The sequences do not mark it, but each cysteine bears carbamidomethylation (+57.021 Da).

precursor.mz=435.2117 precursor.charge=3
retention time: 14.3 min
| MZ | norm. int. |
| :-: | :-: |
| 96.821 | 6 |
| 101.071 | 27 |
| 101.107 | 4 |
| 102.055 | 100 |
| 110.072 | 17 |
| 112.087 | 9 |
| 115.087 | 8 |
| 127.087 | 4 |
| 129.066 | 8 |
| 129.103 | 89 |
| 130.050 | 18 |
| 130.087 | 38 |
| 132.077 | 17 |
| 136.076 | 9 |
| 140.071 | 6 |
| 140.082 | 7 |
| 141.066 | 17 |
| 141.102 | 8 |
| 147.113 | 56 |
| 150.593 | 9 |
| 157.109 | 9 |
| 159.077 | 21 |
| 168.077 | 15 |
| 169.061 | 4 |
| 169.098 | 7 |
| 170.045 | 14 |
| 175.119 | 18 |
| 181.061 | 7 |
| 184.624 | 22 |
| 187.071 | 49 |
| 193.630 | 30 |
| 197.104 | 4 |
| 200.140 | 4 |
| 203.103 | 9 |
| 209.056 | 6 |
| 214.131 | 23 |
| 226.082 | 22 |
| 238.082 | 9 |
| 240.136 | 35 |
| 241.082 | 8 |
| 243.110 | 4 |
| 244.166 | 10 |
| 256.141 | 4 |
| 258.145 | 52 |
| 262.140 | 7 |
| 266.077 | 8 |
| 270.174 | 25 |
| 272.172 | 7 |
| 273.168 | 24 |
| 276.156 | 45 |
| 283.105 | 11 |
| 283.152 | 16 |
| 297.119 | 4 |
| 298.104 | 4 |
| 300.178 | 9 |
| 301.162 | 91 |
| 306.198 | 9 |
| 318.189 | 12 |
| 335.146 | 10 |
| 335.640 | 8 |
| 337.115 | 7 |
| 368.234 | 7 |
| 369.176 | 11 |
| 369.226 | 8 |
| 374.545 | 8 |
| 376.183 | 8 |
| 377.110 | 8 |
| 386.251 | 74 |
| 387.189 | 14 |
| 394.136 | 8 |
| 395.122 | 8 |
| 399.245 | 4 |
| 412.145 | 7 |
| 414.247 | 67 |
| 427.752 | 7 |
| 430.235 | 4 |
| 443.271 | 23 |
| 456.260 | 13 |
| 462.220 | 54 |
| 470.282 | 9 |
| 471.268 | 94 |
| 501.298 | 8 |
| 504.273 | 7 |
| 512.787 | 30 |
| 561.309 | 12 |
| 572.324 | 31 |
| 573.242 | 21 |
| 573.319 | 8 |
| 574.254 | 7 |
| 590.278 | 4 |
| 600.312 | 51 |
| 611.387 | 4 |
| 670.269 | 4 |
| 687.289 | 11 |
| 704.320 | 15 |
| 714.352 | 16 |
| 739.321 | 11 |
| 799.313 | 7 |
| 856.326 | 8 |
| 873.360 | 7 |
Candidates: {"RGSIGENQGEEK": "99%"}
Elemental formula: C51H86N18O22
Precursor mass error: -2.4 ppm
Share of listed intensity explained: 55%
Precursor neutral mass: 1302.613 Da
Order not shown by the fragments: R1-G2
Assigned peaks: {"101.071": "Q immonium", "101.107": "K immonium", "102.055": "E immonium", "112.087": "R-NH3 immonium", "129.103": "y1-H2O", "130.087": "y1-NH3", "147.113": "y1", "197.104": "b2-NH3", "203.103": "y3++", "214.131": "b2", "258.145": "y2-H2O", "273.168": "a3", "276.156": "y2", "283.152": "b3-H2O", "301.162": "b3", "386.251": "a4", "387.189": "y3-H2O", "414.247": "b4", "443.271": "a5", "462.220": "y4", "471.268": "b5", "590.278": "y5", "600.312": "b6", "687.289": "y6-NH3", "704.320": "y6", "714.352": "b7", "873.360": "y8-NH3"}

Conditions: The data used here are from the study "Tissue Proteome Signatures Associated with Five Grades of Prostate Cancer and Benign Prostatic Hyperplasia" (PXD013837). Derived from Homo sapiens. Recorded for this sample: material: prostate tissue; clinical group: benign prostatic hyperplasia. Protein digestion was performed with trypsin. These are HCD spectra acquired on Q Exactive.